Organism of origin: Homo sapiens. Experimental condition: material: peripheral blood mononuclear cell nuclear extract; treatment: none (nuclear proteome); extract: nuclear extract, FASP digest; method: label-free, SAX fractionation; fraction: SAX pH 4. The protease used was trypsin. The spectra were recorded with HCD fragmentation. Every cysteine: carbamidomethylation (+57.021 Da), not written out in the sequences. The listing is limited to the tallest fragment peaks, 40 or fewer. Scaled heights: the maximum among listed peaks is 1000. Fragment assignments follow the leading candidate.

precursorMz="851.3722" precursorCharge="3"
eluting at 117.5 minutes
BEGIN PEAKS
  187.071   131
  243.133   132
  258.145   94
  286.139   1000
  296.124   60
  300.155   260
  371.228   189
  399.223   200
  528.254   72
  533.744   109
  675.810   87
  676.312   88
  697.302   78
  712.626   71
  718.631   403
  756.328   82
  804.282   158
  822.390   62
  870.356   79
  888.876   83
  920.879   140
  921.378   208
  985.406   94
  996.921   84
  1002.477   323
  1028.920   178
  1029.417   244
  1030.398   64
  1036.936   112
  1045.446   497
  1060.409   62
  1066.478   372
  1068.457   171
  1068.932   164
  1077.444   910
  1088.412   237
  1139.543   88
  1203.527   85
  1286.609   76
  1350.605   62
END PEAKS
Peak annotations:
int GE 187.071
int EL 243.133
a3 258.145
b3 286.139
int GEL 300.155
a4 371.228
b4 399.223
y4 528.254
y8++ 533.744
y10++ 675.810
y10++ iso1 676.312
y18+++ 756.328
y6 822.390
y13++ 870.356
y14-CH4SO++ 888.876
y14++ 920.879
y14++ iso1 921.378
y15++ 985.406
y16-CH4SO++ 996.921
y8-CH4SO 1002.477
y16++ 1028.920
y16++ iso1 1029.417
y17-CH4SO++ 1045.446
y8 1066.478
y17-NH3++ 1068.932
y17++ 1077.444
y9-CH4SO 1139.543
y9 1203.527
y10-CH4SO 1286.609
y10 1350.605
Best hit: VGELPSETCNDFHPM(ox)FFTHDR, probability 0.99
Molecular formula: C111H158N30O36S2
Calculated monoisotopic mass: 2551.0896 Da
Explained intensity: 81%
Bond coverage: 11 of 20
Organism: Homo sapiens
Order taken from the database: V1-E3, C9-D11, P14-M15, T18-R21